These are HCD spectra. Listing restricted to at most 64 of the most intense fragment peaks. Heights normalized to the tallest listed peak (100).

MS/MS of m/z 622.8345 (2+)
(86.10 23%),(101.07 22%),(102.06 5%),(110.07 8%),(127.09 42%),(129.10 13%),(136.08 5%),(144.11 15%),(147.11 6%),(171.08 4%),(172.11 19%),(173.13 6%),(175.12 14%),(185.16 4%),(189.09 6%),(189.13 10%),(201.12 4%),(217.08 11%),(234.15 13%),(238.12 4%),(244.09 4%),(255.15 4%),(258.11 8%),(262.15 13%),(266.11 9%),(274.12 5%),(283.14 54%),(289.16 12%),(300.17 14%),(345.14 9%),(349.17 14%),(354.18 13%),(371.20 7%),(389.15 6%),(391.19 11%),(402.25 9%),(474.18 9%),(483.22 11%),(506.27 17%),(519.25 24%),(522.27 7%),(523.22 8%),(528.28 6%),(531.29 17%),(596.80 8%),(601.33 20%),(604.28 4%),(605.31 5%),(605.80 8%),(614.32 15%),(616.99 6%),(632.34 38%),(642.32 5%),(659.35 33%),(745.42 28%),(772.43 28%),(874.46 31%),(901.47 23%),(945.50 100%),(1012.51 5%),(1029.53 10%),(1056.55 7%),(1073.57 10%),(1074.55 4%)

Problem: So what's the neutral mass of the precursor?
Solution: It is 1243.654 Da, since (m/z − 1.00728) × 2 gives that value.

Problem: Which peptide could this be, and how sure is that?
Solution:
- [+43.0058]-KQAEILQESR (confident)

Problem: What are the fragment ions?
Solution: 175.12 -> y1, 262.15 -> y2, 391.19 -> y3, 519.25 -> y4, 632.34 -> y5, 745.42 -> y6, 874.46 -> y7, 945.50 -> y8, 1073.57 -> y9, 172.11 -> b1, 300.17 -> b2, 528.28 -> y9-H2O 2+, 283.14 -> b2-NH3, 354.18 -> b3-NH3, 483.22 -> b4-NH3, 144.11 -> a1, 614.32 -> precursor-NH3 2+, 189.09 -> internal ES-CO, 217.08 -> internal ES, 258.11 -> internal QE, 345.14 -> internal QES, 371.20 -> internal LQE, 86.10 -> L/I immonium, 101.07 -> Q immonium, 102.06 -> E immonium

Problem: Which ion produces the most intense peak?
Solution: Ion y8 is the peak at m/z 945.50: the last 8 residues (AEILQESR), charge 1+.

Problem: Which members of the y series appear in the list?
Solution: y1, y2, y3, y4, y5, y6, y7, y8 and y9.

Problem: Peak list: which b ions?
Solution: b1 and b2.

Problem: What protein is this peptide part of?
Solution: Tubulin-specific chaperone A (TBCA, O75347), residues 52 to 61.